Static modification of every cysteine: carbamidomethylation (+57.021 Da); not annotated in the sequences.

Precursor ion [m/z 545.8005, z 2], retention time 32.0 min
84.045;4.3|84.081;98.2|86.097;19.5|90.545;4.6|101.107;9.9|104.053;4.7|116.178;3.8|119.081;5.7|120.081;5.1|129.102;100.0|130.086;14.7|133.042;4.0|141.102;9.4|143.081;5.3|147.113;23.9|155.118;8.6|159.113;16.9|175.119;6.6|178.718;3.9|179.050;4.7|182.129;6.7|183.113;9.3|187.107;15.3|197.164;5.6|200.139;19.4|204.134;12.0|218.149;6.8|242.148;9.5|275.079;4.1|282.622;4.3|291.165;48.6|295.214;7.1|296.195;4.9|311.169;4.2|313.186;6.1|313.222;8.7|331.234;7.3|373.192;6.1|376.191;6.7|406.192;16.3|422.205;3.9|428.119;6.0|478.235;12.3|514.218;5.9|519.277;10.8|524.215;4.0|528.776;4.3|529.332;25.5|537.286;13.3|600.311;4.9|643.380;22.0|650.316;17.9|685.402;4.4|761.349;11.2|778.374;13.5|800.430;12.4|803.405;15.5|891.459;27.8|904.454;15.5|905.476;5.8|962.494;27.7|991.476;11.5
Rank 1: KAIQMLDSGK
Probability: 0.99
Also possible: -
Theoretical neutral mass: 1089.5852 Da; Precursor mass error: +1.1 ppm; Share of listed intensity explained: 70%; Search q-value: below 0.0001; Protein: Quaternary amine transport ATP-binding protein (BATR1942_20135, A0ABM5M468); Protein positions: 25-34; Residues the ladder does not order: none
Peak identities: 147.113 is y1; 204.134 is y2; 291.165 is y3; 406.192 is y4; 519.277 is y5; 650.316 is y6; 778.374 is y7; 891.459 is y8; 962.494 is y9; 200.139 is b2; 313.222 is b3; 685.402 is b6; 800.430 is b7; 129.102 is y1-18; 130.086 is y1-17; 187.107 is y2-17; 761.349 is y7-17; 182.129 is b2-18; 183.113 is b2-17; 295.214 is b3-18; 296.195 is b3-17; 101.107 is a1; 537.286 is precursor-17^2; 242.148 is IQ internal; 313.186 is AIQ internal; 373.192 is IQM internal; 84.045 is Imm-Q-17; 84.081 is Imm-K-17; 86.097 is Imm-L/I; 104.053 is Imm-M
Likely interfering peptide: VSTCNPTLAK (2+, m/z 545.78): 218.149 is y2; 331.234 is y3; 529.332 is y5; 803.405 is y7; 904.454 is y8

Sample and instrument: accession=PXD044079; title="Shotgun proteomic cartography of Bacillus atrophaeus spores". The sample was obtained from Bacillus atrophaeus ATCC 9372. Recorded for this sample: strain: ATCC 9372; material: spores; extract: SDS-PAGE single band, trypsin digest. Enzymatic digestion was performed using trypsin. Analysis was carried out on Q Exactive HF.